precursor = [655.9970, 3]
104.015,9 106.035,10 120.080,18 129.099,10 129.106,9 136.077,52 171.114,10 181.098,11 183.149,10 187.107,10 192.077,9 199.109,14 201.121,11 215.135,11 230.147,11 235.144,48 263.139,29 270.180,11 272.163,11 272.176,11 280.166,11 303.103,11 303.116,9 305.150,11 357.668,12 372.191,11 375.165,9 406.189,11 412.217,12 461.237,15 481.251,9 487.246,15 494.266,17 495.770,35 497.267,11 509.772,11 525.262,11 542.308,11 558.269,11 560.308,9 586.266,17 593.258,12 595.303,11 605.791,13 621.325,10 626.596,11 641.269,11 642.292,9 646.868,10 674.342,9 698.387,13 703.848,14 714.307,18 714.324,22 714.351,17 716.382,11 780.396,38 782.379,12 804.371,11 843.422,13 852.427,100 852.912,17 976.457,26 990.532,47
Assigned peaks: y4 at 494.266; y7 +GQT at 780.396; y9 +PL at 990.532; y9(2+) at 495.770; y12(2+) +NC(+71.04)Q at 703.848; y15(2+) +PTV at 852.427; b2 +VY at 263.139; b4 +PT at 461.237; b5 +V at 560.308; b8 +NC(+71.04)Q at 976.457; y15-H2O(2+) at 843.422; a2 at 235.144; int(LG) at 171.114; int(PT-H2O) at 181.098; int(PT) at 199.109; int(PTVN) at 412.217; int(PTVNC(+71.04)) at 586.266; int(PTVNC(+71.04)Q) at 714.324; immonium Y at 136.077
Matches:
* VYPTVNC(+71.04)QPLGQTSLM(+15.99)K 70%
Measured neutral mass: 1964.969 Da

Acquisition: enzyme=trypsin. Method used for fragmentation: HCD.